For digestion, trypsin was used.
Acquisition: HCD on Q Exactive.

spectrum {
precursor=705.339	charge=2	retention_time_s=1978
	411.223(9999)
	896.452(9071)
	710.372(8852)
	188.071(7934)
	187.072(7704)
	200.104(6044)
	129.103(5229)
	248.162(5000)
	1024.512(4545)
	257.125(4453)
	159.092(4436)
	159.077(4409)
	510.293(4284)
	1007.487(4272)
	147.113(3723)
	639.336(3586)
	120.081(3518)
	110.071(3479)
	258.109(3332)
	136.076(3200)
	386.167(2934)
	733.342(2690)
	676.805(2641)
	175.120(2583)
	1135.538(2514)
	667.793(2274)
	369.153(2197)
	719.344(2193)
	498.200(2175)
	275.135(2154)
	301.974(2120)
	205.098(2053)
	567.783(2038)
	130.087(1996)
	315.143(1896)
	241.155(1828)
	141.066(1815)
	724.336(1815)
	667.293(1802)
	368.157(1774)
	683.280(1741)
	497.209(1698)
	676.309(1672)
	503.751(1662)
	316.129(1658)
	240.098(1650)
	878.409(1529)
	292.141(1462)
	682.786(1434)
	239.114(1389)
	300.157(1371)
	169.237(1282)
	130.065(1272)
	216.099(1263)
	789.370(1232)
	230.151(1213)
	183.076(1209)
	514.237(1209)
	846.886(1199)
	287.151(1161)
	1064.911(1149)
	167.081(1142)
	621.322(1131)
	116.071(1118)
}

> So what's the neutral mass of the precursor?
Subtract 1.00728 from the m/z and multiply the result by 2: 1408.663 Da.

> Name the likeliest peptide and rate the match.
{"ADAQQWAEVYTK": "99%"}

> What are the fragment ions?
129.103 -> y1-H2O; 130.087 -> y1-NH3; 136.076 -> Y immonium; 147.113 -> y1; 159.077 -> a2; 159.092 -> W immonium; 187.072 -> b2; 200.104 -> int(AQ); 230.151 -> y2-H2O; 240.098 -> b3-H2O; 248.162 -> y2; 257.125 -> int(QQ); 258.109 -> b3; 300.157 -> int(AEV); 368.157 -> b4-H2O; 386.167 -> b4; 411.223 -> y3; 503.751 -> y8-H2O++; 510.293 -> y4; 567.783 -> y9-H2O++; 621.322 -> y5-H2O; 639.336 -> y5; 683.280 -> b6-NH3; 710.372 -> y6; 896.452 -> y7; 1007.487 -> y8-NH3; 1024.512 -> y8; 1135.538 -> y9-NH3

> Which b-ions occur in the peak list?
b2, b3 and b4.

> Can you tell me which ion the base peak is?
The ion at m/z 411.223 is y3, corresponding to the last 3 residues (YTK), charge 1+.